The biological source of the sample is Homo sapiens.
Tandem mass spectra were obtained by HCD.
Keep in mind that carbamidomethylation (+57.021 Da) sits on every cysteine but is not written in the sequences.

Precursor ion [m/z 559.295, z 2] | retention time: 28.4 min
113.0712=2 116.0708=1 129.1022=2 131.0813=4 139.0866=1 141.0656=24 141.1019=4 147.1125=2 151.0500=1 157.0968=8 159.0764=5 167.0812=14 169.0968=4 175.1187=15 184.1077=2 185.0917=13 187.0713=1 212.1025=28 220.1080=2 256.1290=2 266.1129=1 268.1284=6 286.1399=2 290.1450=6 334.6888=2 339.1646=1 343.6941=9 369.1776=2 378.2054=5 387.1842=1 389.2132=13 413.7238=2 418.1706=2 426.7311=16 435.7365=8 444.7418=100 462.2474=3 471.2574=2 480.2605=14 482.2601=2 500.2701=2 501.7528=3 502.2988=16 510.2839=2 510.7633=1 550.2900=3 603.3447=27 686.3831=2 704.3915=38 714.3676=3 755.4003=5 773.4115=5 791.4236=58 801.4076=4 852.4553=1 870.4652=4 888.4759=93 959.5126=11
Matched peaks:
175.1187: y1
290.1450: y2
389.2132: y3
502.2988: y4
603.3447: y5
704.3915: y6
791.4236: y7
888.4759: y8
444.7418: y8++
959.5126: y9
480.2605: y9++
159.0764: b2
686.3831: y6-H2O
343.6941: y6-H2O++
773.4115: y7-H2O
870.4652: y8-H2O
435.7365: y8-H2O++
471.2574: y9-H2O++
141.0656: b2-H2O
212.1025: b3-H2O
131.0813: a2
550.2900: precursor-H2O++
141.1019: internal AP-CO
157.0968: internal PS-CO
167.0812: internal PS-H2O
169.0968: internal AP
185.0917: internal PS
256.1290: internal APS
268.1284: internal PST-H2O
286.1399: internal PST
387.1842: internal PSTT
500.2701: internal PSTTL
Interpretation: GTAPSTTLVDR (confidence 99%)
Modified residues: none
Formula: C46H80N14O18
Backbone bonds with an ion: 9 of 10
Source protein: Cep170-like protein (CEP170P1, Q96L14)
Residues: 56-66
Precursor neutral mass: 1116.575 Da